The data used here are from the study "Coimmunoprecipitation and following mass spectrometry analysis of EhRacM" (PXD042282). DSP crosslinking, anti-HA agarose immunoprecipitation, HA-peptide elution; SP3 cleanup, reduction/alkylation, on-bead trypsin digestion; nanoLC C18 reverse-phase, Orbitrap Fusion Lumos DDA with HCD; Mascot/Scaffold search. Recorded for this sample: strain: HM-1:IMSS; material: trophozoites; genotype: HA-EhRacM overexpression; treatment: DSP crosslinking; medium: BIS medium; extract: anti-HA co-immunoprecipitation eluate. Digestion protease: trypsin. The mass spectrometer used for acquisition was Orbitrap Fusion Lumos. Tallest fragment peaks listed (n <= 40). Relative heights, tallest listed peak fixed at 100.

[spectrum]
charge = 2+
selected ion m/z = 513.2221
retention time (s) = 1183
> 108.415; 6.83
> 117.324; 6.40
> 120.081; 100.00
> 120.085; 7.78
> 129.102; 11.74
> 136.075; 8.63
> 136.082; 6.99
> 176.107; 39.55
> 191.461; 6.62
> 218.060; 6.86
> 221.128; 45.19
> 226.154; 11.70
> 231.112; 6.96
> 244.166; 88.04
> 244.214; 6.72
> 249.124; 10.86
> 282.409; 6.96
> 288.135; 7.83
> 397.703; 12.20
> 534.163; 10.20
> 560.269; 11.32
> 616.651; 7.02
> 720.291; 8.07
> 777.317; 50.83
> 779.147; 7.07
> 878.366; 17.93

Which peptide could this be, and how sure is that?
FTGC[Carbamidomethyl]SNDPK
How sure: 99%

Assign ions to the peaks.
imm F at 120.081, y(1)-H2O at 129.102, int GC[Carbamidomethyl] at 218.060, a(2) at 221.128, y(2)-H2O at 226.154, b(2)-H2O at 231.112, y(2) at 244.166, b(2) at 249.124, b(3)-H2O at 288.135, y(5) at 560.269, y(6) at 720.291, y(7) at 777.317, y(8) at 878.366

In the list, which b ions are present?
b2.

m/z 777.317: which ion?
The m/z 777.317 peak is y(7), meaning the last 7 residues (GCSNDPK), charge 1+.